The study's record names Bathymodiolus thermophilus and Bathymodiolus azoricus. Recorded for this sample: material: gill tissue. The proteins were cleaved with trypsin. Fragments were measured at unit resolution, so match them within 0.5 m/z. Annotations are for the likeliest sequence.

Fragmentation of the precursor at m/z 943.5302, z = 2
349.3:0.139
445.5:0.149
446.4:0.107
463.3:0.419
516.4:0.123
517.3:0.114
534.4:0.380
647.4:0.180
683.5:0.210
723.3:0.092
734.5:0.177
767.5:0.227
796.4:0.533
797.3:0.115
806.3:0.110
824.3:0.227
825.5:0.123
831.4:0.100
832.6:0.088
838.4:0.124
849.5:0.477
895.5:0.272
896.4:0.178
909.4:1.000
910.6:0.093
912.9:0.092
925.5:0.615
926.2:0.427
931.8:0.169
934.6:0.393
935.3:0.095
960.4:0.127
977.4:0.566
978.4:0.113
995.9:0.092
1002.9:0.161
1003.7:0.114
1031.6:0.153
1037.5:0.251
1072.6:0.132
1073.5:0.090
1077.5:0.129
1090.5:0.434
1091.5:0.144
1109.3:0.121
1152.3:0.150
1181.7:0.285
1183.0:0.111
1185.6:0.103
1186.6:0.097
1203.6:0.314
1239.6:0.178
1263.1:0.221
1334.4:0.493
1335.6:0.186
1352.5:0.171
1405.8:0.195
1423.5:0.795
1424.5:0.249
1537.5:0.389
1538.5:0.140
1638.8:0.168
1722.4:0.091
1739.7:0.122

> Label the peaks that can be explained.
349.3: y3 +TTK
463.3: y4 +N
534.4: y5 +A
647.4: y6 +I
734.5: y7 +S
849.5: y8 +D
977.4: y9 +Q
1090.5: y10 +I
1203.6: y11 +L
683.5: b6
796.4: b7 +L
909.4: b8 +I
1037.5: b9 +Q
1239.6: b11 +DS
1423.5: b13 +IA
1638.8: b15 +NT
1739.7: b16 +T
831.4: y8-H2O
960.4: y9-NH3
1185.6: y11-H2O
1405.8: b13-H2O
934.6: precursor-H2O²⁺
797.3: b7 isotope
910.6: b8 isotope
978.4: y9 isotope
1091.5: y10 isotope
1186.6: y11-H2O isotope
1424.5: b13 isotope

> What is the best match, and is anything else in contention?
DLLDLLLIQDSIANTTK, 99%